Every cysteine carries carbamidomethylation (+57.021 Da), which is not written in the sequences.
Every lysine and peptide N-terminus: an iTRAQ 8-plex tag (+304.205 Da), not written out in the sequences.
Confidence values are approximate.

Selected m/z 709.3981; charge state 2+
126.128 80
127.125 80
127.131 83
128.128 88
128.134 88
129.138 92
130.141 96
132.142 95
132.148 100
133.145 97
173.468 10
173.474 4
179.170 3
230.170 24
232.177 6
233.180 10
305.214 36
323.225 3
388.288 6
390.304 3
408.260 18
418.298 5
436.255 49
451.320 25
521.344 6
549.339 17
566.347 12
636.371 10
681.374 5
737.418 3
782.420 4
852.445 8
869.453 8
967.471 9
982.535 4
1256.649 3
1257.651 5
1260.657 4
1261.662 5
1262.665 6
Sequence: MLSTDDK (90%)
PTMs: only the fixed ones
Error: +5.1 ppm
Bonds covered: 6 of 6
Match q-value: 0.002
Observed mass: 1416.782 Da
Assignments:
m/z 305.214: whole tag
m/z 408.260: a1
m/z 436.255: b1
m/z 451.320: y1
m/z 521.344: a2
m/z 549.339: b2
m/z 566.347: y2
m/z 636.371: b3
m/z 681.374: y3
m/z 737.418: b4
m/z 782.420: y4
m/z 852.445: b5
m/z 869.453: y5
m/z 967.471: b6
m/z 982.535: y6

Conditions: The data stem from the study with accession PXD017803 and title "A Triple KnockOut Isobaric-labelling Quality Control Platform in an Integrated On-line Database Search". The sample was taken from Saccharomyces cerevisiae. enzyme=trypsin. Fragmentation used: HCD.